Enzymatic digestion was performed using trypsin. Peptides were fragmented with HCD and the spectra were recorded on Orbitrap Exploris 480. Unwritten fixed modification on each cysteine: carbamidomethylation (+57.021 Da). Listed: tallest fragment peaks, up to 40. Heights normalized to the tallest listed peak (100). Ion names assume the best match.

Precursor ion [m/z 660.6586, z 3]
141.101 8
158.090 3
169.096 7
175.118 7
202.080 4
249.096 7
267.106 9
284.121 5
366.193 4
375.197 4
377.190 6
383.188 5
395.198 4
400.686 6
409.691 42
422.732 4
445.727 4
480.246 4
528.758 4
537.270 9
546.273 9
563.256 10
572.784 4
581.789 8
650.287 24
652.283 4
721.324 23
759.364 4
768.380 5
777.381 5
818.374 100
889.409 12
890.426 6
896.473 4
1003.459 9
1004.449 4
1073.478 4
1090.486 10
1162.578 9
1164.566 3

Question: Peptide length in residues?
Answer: Residue count: 19.

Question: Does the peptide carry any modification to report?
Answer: Nope.

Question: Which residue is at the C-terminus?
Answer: Arginine [R].

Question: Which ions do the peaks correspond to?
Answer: 175.118 y1 +R; 377.190 y3 +MA; 650.287 y6 +GSE; 721.324 y7 +A; 818.374 y8 +P; 409.691 y8²⁺; 889.409 y9 +A; 1003.459 y10 +N; 1090.486 y11 +S; 267.106 b2 +EH; 395.198 b3 +K; 777.381 b7; 546.273 b10²⁺ +LSN; 1162.578 b11 +A; 581.789 b11²⁺; 158.090 y1-NH3; 400.686 y8-H2O²⁺; 249.096 b2-H2O; 759.364 b7-H2O; 480.246 b9-H2O²⁺; 537.270 b10-H2O²⁺; 572.784 b11-H2O²⁺; 141.101 internal-AP-CO; 169.096 internal-AP; 202.080 internal-SN; 284.121 internal-PGE; 383.188 internal-PGEV

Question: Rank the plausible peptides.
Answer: EHKPGEVLSNAPAGSEMAR
Posterior probability: 0.99